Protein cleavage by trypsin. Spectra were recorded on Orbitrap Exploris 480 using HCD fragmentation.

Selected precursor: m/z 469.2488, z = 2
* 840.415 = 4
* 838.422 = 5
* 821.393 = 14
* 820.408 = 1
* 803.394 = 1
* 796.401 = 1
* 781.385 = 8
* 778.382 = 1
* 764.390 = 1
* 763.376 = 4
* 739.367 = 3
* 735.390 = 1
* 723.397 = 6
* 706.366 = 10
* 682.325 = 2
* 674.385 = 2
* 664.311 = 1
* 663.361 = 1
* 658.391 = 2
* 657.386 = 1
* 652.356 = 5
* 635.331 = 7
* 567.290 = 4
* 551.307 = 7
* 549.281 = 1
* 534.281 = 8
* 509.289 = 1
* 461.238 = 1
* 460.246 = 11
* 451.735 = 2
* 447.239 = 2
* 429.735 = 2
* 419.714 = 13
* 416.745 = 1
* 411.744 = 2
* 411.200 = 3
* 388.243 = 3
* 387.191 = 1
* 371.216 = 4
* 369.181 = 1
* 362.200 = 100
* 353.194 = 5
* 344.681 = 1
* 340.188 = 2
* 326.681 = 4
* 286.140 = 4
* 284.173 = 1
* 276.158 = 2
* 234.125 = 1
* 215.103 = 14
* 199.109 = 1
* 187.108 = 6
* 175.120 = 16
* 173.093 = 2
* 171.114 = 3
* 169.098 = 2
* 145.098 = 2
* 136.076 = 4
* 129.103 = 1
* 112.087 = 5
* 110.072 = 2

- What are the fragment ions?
  175.120 y(1) +R | 388.243 y(3) +GR | 551.307 y(4) +Y | 276.158 y(4)^2 | 652.356 y(5) +T | 326.681 y(5)^2 | 723.397 y(6) +A | 362.200 y(6)^2 | 838.422 y(7) +D | 419.714 y(7)^2 | 215.103 b(2) +VD | 286.140 b(3) +A | 387.191 b(4) +T | 763.376 b(7) +YGR | 371.216 y(3)-17 | 534.281 y(4)-17 | 635.331 y(5)-17 | 706.366 y(6)-17 | 353.194 y(6)-18^2 | 820.408 y(7)-18 | 821.393 y(7)-17 | 411.200 y(7)-17^2 | 369.181 b(4)-18 | 187.108 a(2) | 460.246 p-18^2 | 145.098 AT-28 internal | 173.093 AT internal | 112.087 imm R-17 | 136.076 imm Y

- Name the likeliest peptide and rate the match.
  VDATYGRR
Probability correct: 99%
Alternative assignments: none in contention

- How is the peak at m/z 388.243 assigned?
  m/z 388.243 represents y(3), namely the last 3 residues (GRR), charge 1+.

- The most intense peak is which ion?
  The m/z 362.200 peak is y(6)^2, meaning the last 6 residues (ATYGRR), charge 2+.